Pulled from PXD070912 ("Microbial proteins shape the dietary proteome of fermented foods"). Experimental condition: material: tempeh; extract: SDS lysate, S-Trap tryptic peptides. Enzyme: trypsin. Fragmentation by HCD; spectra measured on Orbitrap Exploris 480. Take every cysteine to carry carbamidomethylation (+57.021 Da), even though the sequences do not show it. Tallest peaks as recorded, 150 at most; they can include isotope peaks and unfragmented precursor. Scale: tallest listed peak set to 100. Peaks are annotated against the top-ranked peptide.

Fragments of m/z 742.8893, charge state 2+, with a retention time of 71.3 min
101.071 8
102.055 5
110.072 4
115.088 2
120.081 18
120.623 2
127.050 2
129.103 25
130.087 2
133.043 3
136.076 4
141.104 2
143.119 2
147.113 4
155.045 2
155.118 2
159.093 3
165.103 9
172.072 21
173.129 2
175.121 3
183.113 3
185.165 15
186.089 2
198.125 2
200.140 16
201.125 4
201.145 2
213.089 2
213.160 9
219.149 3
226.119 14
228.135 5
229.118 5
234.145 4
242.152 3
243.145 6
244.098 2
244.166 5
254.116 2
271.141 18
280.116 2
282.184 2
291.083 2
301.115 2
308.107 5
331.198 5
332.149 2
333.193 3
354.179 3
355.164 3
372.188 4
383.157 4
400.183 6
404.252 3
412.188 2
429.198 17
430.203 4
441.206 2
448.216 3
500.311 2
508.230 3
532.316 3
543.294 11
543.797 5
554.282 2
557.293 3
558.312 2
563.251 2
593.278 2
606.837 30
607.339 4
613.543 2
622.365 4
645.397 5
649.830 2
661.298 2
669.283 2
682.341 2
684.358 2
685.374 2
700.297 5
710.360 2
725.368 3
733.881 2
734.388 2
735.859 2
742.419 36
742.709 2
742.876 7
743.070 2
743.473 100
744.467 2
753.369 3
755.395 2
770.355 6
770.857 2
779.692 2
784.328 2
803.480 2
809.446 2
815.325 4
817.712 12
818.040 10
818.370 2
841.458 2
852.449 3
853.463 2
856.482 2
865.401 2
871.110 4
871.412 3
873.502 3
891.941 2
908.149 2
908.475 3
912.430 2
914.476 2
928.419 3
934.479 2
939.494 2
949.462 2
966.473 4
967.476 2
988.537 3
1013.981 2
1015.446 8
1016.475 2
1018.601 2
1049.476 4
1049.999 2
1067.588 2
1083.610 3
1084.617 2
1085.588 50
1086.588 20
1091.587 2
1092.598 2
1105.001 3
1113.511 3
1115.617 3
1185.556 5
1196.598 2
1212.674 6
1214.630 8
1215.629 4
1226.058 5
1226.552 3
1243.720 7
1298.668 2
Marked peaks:
y10 1085.588
y1-18 129.103
b2 172.072
y10 iso1 1086.588
b3 271.141
y10^2+ 543.294
y11 1214.630
immonium Q 101.071
a3 243.145
b4 400.183
y10^2+ iso1 543.797
immonium E 102.055
y6 645.397
a4 372.188
y11 iso1 1215.629
b4-17 383.157
y1 147.113
y2 234.145
y9 988.537
y4 404.252
y5 532.316
y8 873.502
b2-17 155.045
prec-18^2+ iso1 734.388
internal PDEVLQ 682.341
prec-18^2+ 733.881
internal PDEVL 554.282
y10-18 1067.588
y8-17 856.482
b3-17 254.116
y1-17 130.087
Proposed peptide: GNVEPDEVLQAVSK (confident)
Formula: C63H105N17O24
Mass error: +8.2 ppm
Share of listed intensity explained: 29%
Cleavages seen: 10 of 13
Neutral mass: 1483.764 Da
Order taken from the database: G1-N2, E7-V8, A11-V12